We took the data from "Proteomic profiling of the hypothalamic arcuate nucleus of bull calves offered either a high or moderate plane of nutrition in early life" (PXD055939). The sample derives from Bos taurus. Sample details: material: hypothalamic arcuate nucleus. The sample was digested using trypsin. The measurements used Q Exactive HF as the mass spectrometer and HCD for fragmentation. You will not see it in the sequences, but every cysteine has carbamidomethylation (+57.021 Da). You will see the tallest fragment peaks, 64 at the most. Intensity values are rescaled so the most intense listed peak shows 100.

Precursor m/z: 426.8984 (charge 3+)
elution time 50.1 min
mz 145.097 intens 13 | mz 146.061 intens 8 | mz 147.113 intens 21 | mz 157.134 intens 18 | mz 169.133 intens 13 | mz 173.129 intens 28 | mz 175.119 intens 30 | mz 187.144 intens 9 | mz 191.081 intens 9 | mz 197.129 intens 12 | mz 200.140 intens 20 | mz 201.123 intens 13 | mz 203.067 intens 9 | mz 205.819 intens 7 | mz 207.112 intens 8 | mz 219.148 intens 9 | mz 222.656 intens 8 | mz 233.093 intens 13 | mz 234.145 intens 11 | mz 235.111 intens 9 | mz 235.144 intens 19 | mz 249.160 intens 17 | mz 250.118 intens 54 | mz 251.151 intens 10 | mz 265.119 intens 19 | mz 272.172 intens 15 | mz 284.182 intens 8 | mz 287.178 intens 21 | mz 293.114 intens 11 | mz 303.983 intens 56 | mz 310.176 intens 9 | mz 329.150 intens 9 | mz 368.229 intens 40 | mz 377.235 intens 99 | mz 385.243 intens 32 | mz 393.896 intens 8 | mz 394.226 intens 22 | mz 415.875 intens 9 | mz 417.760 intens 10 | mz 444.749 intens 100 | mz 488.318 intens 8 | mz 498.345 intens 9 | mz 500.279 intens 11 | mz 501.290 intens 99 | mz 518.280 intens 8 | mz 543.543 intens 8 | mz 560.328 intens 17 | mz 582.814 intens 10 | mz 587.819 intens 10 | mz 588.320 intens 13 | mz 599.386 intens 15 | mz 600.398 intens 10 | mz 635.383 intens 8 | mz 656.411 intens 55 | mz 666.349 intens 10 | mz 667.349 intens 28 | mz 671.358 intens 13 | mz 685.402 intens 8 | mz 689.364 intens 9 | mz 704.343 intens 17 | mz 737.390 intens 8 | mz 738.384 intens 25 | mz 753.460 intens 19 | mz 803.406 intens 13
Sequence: NYITVDELRR (confidence 99%)
Elemental formula: C55H91N17O18
Theoretical neutral mass: 1277.6728 Da
Mass error: +0.4 ppm
Backbone bonds with an ion: 6 of 9
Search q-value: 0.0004
Protein match: Alpha-actinin-1 (ACTN1, Q3B7N2)
Location: 841-850
Peak labels: 175.119 [y(1)] | 222.656 [y(3)++] | 250.118 [a(2)] | 287.178 [y(4)++] | 394.226 [y(6)++] | 444.749 [y(7)++] | 501.290 [y(8)++] | 671.358 [y(5)-NH3]